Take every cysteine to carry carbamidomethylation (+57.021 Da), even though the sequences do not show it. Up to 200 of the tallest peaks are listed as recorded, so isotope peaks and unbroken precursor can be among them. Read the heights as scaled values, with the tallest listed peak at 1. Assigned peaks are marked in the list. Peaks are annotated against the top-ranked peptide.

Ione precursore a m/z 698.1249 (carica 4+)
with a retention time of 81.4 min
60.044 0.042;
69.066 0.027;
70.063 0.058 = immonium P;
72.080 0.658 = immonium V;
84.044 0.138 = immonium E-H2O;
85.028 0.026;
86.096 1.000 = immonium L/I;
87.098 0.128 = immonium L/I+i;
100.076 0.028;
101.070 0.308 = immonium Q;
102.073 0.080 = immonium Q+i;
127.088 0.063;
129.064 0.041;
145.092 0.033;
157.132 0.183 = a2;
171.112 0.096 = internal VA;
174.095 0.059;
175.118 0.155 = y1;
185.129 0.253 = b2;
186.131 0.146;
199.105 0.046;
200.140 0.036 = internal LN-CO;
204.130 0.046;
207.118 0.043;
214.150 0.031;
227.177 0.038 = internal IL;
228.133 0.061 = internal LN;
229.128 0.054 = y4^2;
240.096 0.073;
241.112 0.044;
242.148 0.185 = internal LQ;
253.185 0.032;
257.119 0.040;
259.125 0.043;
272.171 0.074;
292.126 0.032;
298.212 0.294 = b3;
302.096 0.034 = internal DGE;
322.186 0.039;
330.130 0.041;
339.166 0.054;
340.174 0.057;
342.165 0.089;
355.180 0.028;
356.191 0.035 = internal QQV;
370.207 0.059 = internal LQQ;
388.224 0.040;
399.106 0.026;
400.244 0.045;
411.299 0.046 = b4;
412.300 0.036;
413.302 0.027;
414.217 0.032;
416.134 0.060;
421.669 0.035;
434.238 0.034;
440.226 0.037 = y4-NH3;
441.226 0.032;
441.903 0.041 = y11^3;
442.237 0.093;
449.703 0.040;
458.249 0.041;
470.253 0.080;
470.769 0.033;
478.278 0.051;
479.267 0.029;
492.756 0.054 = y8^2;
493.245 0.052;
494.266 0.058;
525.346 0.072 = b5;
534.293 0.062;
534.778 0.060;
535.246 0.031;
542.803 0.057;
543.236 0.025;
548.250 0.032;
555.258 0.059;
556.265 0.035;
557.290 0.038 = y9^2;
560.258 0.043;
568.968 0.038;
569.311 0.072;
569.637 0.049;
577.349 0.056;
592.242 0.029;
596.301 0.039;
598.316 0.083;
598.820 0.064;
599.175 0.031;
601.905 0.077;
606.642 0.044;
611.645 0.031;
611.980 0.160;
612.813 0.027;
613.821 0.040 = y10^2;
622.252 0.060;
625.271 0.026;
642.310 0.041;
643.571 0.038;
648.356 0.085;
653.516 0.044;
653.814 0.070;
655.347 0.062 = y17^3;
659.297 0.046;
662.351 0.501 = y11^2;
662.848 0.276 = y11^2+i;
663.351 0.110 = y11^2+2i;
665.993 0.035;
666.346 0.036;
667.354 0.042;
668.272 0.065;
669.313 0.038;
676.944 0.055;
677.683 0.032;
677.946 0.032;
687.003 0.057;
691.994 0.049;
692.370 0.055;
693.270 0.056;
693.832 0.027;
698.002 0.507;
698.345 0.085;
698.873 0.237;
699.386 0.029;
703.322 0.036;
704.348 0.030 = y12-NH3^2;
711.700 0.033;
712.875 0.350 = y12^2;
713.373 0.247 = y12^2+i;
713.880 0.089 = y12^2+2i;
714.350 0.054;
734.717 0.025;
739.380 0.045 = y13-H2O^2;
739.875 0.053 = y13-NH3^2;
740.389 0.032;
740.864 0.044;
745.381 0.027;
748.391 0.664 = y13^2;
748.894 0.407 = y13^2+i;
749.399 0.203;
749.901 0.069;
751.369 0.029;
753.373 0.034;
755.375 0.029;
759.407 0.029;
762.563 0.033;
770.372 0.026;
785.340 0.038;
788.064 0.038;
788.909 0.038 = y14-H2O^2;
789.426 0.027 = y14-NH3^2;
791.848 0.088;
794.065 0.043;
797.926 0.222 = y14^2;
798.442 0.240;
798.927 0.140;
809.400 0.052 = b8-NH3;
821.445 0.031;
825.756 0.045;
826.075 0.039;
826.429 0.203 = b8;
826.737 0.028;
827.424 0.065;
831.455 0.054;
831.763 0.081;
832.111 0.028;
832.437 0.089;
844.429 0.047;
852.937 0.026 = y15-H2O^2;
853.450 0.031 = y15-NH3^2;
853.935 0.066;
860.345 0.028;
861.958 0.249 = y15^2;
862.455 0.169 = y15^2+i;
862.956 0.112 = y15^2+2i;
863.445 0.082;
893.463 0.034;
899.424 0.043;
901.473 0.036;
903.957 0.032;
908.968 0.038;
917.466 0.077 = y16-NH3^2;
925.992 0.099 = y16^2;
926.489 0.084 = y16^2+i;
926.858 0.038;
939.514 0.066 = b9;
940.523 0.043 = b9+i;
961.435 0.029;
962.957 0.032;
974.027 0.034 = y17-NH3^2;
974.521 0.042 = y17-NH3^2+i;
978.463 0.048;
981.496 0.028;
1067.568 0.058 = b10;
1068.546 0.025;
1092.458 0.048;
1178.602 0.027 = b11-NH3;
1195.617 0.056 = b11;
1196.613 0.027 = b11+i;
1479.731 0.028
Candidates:
1. IAILNDGELQQVATPLEAYHRPANR (99%)
Mods: none; Formula: C122H197N37O38; Theoretical neutral mass: 2788.4620 Da; Precursor mass error: +3.0 ppm; Bonds covered: 16 of 24; Precursor neutral mass: 2788.470 Da; Order taken from the database: I1-A2, D6-E8, A18-R21, P22-N24
Likely also present: VLETNLSVEMDNGDVGVFR [z=3] - 322.19 [y2], 478.28 [y4], 577.35 [y5], 692.37 [y6], 749.40 [y7], 978.46 [y9]

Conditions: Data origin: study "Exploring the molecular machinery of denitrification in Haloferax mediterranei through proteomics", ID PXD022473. The sample was prepared from Haloferax mediterranei ATCC 33500. Recorded for this sample: strain: R-4 (ATCC 33500); material: membrane fraction (detergent micelles); genotype: wild type; treatment: anaerobic with 50 mM nitrate (denitrifying); time: 6 days anaerobic incubation; medium: 20% salt water with 0.5% yeast extract; extract: Triton X-100 solubilised membrane proteins; method: reversed-phase peptide LC, positive ESI QTOF, Auto MS/MS. Enzymatic digestion was performed using trypsin. Fragmentation mode: CID.